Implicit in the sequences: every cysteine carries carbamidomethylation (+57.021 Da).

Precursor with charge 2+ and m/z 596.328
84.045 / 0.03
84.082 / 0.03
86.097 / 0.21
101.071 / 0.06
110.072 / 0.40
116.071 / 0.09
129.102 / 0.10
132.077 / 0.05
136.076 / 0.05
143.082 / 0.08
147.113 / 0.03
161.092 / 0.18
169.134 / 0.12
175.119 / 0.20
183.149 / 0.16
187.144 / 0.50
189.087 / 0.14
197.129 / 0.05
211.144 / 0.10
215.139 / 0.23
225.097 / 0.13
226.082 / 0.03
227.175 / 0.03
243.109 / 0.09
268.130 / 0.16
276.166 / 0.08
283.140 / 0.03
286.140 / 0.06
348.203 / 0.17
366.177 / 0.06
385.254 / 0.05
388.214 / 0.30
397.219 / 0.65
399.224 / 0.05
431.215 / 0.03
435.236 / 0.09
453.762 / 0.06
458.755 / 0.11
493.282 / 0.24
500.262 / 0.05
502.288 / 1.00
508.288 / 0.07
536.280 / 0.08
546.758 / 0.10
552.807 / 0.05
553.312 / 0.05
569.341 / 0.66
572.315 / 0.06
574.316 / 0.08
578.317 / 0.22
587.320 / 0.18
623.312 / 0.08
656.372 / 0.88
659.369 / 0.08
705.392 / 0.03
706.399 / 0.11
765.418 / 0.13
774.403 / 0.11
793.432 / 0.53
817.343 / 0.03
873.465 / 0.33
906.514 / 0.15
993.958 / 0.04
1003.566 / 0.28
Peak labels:
mz,ion
175.119,y1
385.254,y3
569.341,y5
656.372,y6
793.432,y7
397.219,y7++
906.514,y8
453.762,y8++
1003.566,y9
502.288,y9++
552.807,y10++
189.087,b2
286.140,b3
399.224,b4
536.280,b5
623.312,b6
276.166,y5-H2O++
388.214,y7-H2O++
493.282,y9-H2O++
268.130,b3-H2O
500.262,b10-H2O++
161.092,a2
508.288,a5
587.320,precursor-H2O++
183.149,PL-CO internal
211.144,PL internal
225.097,HS internal
348.203,PLH internal
435.236,PLHS internal
86.097,immonium L/I
110.072,immonium H
553.312,y10++ 13C
Possible sequences:
1. STPLHSPSPIR	confident, 99%
Calculated mass: 1190.6408 Da; Intensity explained: 71%; From protein: BAG family molecular chaperone regulator 3 (BAG3, O95817); Position in protein: 284-294; Taxon: Homo sapiens; Precursor neutral mass: 1190.641 Da

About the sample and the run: organism=Homo sapiens. Sample details: run type: fraction series; strain: Hep3B; material: cells; health: hepatocellular carcinoma; method: Q Exactive, data-dependent LC-MS/MS; fraction: fraction 4. Fragmentation: HCD.